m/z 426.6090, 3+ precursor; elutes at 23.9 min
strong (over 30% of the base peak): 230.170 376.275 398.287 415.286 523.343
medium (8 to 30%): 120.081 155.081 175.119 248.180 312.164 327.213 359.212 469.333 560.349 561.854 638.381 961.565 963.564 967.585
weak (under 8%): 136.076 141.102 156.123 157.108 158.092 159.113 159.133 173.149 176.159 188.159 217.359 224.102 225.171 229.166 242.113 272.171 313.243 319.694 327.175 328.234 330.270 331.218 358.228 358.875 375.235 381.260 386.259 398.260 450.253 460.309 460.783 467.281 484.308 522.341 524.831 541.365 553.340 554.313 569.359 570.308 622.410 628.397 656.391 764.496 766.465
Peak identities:
mz,ion
120.081,imm(F)
224.102,internal PGS-H2O
230.170,cleaved tag
242.113,internal PGS
319.694,b5-H2O^2
330.270,a1
376.275,y1
398.260,b2-NH3
415.286,b2
523.343,y2
541.365,a4
569.359,b4
622.410,y3
628.397,a5
638.381,b5-H2O
656.391,b5
766.465,y5
Proposed peptides:
1) K(+229.16)GPGSVFK(+229.16): tentative
2) (+229.16)-KGPGSVFK(+229.16): speculative
Neutral mass: 1276.805 Da

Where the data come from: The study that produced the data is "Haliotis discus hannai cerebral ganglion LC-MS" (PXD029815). organism=Haliotis discus hannai. enzyme=trypsin. Note that the data were acquired on LTQ FT with HCD fragmentation.